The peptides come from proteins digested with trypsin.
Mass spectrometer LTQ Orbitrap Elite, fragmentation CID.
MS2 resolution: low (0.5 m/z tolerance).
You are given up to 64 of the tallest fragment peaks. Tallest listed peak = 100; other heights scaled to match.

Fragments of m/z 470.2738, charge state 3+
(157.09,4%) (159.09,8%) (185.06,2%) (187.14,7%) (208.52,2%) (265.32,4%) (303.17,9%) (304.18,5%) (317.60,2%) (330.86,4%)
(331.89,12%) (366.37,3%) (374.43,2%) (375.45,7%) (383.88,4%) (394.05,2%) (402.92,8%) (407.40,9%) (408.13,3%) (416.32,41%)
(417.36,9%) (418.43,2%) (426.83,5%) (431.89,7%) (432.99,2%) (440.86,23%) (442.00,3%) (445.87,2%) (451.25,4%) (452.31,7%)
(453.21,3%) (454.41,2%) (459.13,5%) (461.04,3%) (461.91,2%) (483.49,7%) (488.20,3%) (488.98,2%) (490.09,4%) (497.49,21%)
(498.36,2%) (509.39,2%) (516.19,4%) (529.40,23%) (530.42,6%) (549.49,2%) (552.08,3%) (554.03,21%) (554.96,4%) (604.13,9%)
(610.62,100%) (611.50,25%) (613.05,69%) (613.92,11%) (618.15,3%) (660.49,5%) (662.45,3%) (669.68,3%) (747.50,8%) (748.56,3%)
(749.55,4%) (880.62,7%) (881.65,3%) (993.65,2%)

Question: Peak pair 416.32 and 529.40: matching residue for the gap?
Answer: The spacing comes out at 113.08. That corresponds to leucine or isoleucine (L/I), residue mass 113.08.

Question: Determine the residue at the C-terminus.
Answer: R, that is, arginine.

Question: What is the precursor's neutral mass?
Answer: M = (m/z − 1.00728) × 3 = 1407.800 Da.

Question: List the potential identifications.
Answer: AIGHIK[+42.0106]SMLLQR
Confidence: 99%
Also possible: none in contention

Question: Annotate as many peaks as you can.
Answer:
  613.05 y10++
  416.32 y3+
  529.40 y4+
  440.86 b8++
  497.49 b9++
  554.03 b10++
  331.89 b6++
  303.17 y2+
  417.36 y3+ iso1
  604.13 y10-H2O++
  747.50 y6+
  880.62 b8+
  375.45 b7++
  530.42 y4+ iso1
  660.49 y5+
  749.55 b7+
  662.45 b6+
  748.56 y6+ iso1
  881.65 b8+ iso1
  993.65 b9+
  374.43 y6++

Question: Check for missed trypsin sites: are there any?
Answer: It has none.

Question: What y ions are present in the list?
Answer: y2, y3, y4, y5, y6 and y10.